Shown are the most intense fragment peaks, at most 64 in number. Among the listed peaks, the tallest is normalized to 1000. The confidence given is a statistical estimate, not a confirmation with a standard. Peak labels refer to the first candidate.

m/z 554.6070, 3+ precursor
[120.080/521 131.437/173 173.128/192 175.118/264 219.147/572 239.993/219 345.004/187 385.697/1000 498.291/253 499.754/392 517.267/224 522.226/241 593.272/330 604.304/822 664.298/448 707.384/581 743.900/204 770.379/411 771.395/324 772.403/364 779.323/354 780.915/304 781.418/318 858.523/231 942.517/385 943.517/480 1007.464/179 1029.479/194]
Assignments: 175.118 = y1, 522.226 = y4, 593.272 = y5, 664.298 = y6, 779.323 = y7, 1007.464 = y9, 770.379 = b6, 385.697 = b6(2+), 499.754 = b8(2+), 120.080 = imm(F)
Call: RFHTLDIDAASEMR
Reliability: confident, 99%
PTMs: none; Molecular formula: C70H112N22O23S; Calculated mass: 1660.7991 Da; Precursor error: +0.0 ppm; Backbone bonds with an ion: 7 of 13; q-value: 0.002; Neutral mass: 1660.799 Da; Order not shown by the fragments: R1-L5, S11-M13

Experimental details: Proteolysis was carried out with trypsin. MS/MS on Orbitrap Exploris 480, fragmentation by HCD.